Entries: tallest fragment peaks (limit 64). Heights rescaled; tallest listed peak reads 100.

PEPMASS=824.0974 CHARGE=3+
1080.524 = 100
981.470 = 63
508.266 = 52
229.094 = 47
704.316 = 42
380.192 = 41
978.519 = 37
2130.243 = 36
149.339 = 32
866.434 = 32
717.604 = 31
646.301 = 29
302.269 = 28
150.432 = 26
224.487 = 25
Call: ELHPTLLSSLEGIVDQMVWFR
Estimated confidence: fairly high, 90%
Elemental formula: C113H176N28O32S
Precursor error: -0.9 ppm
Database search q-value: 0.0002
Taxon: Homo sapiens
Ion assignments: {"380.192": "b(3)", "508.266": "y(3)", "866.434": "y(6)", "978.519": "b(9)", "981.470": "y(7)", "1080.524": "y(8)"}

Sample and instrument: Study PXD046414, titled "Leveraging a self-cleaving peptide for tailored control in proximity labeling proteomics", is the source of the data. Sample origin: Homo sapiens. Sample details: material: cells; extract: streptavidin pull-down of biotinylated proteins. The sample was digested using trypsin. Instrument: Q Exactive HF. Processing: isotope clusters collapsed and converted to charge 1; other peaks left as measured.